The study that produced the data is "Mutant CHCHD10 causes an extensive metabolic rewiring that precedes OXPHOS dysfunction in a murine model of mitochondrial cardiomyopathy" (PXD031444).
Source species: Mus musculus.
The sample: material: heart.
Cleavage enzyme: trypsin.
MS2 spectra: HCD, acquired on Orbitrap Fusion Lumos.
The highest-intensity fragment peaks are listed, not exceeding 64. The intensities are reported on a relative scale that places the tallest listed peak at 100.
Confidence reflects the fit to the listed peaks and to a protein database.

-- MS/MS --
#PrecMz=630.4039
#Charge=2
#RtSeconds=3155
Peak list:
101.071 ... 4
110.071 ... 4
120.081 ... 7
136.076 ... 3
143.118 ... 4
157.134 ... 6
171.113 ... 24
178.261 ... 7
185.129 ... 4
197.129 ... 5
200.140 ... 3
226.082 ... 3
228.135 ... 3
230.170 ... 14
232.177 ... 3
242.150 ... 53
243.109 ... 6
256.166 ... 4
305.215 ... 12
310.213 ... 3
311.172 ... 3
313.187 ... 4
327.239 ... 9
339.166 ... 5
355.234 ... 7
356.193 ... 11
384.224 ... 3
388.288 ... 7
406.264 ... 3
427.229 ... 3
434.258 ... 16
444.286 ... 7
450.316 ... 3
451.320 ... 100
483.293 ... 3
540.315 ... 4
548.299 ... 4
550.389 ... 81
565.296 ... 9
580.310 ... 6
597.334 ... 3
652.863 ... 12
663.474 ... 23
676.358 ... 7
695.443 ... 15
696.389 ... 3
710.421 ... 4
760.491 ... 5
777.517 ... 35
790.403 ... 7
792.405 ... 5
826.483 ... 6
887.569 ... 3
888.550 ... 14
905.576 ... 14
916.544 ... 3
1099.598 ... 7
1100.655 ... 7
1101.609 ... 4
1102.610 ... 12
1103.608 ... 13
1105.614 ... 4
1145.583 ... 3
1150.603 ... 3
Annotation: y1 +K[TMTpro] = 451.32 | y2 +V = 550.39 | y3 +L = 663.47 | y4 +N = 777.52 | y5 +Q = 905.58 | b2 +VA = 171.11 | b3 +A = 242.15 | b4 +L = 355.23 | b5 +Q = 483.29 | b6 +N = 597.33 | b7 +L = 710.42 | y4-17 = 760.49 | y5-17 = 888.55 | b6-17 = 580.31 | a2 = 143.12 | a4 = 327.24 | int(AL-28) = 157.13 | int(AL) = 185.13 | int(NL-28) = 200.14 | int(NL) = 228.14 | int(QN) = 243.11 | int(AAL) = 256.17 | int(ALQ) = 313.19 | int(LQN) = 356.19 | int(AALQ) = 384.22 | int(ALQN) = 427.23 | Q immonium = 101.07 | cleaved tag = 305.22
First choice: VAALQNLVK[TMTpro] (very high, 99%)
Precursor mass error: -0.1 ppm | Intensity explained: 67% | Bond coverage: 7 of 8 | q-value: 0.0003 | Protein's organism: Mus musculus | Order taken from the database: V1-A2